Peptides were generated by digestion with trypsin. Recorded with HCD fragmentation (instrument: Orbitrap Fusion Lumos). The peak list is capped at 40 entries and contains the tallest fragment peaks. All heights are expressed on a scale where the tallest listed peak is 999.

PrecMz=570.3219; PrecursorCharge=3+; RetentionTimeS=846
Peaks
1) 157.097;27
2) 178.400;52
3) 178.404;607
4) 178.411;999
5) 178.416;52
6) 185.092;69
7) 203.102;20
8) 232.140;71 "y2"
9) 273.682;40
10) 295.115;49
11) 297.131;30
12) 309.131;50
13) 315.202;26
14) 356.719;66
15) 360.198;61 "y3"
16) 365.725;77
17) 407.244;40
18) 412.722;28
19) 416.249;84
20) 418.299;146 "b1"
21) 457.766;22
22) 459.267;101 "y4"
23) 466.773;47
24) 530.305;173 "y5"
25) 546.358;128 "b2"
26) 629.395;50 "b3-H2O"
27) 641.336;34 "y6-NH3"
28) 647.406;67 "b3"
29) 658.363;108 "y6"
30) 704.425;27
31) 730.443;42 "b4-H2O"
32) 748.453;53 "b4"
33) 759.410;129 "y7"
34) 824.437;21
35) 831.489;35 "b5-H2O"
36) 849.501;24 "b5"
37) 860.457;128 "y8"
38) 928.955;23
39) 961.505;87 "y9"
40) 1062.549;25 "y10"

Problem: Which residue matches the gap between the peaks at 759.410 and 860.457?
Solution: A residue mass of 101.048, that of threonine (T), matches the observed gap of 101.047.

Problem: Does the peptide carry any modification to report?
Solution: Yep: a TMTpro tag on the N-terminus.

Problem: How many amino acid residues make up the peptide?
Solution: It has 13 residues.

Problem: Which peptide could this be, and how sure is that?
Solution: (tmtpro)-IQTTTTTQAVQGR, 0.99

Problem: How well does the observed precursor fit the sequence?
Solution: From the calculated m/z, 570.3219, an error of -0.1 ppm follows.

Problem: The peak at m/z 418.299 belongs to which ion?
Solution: The m/z 418.299 peak is b1, meaning the first residue (I), charge 1+.